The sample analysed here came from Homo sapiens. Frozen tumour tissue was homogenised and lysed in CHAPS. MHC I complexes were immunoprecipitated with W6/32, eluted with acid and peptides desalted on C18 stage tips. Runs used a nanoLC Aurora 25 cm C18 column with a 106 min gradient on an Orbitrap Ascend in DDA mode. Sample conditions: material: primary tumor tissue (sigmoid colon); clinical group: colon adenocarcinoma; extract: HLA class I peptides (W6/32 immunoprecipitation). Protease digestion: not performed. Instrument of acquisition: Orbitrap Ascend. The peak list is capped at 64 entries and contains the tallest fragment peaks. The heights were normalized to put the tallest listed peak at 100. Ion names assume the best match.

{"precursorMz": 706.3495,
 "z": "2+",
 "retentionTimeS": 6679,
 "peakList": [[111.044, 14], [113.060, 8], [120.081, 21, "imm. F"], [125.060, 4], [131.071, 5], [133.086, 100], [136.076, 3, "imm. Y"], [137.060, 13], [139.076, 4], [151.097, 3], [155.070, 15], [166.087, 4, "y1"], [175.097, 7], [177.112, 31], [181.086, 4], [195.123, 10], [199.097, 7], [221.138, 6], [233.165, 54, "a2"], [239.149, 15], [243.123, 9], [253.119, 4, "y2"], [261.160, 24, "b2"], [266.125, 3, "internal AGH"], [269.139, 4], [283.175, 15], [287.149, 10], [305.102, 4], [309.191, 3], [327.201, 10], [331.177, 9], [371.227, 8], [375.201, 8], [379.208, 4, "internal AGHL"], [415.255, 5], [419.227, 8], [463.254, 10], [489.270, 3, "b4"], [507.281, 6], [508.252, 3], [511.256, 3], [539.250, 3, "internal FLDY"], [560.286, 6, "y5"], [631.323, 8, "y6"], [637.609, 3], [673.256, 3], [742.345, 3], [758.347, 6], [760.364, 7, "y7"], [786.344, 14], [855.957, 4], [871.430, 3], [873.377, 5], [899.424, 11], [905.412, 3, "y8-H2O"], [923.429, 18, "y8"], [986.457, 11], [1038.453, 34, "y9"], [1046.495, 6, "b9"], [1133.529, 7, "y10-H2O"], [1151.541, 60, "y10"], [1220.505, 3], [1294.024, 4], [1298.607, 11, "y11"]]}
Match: IFLDYEAGHLSF
Certainty: 99%
Molecular formula: C68H94N14O19 | Theoretical neutral mass: 1410.6820 Da | Bond coverage: 10 of 11 | Protein: E3 ubiquitin-protein ligase TRIM11 (TRIM11, Q96F44) | Protein's organism: Homo sapiens | Stretches of unproven order: G8-H9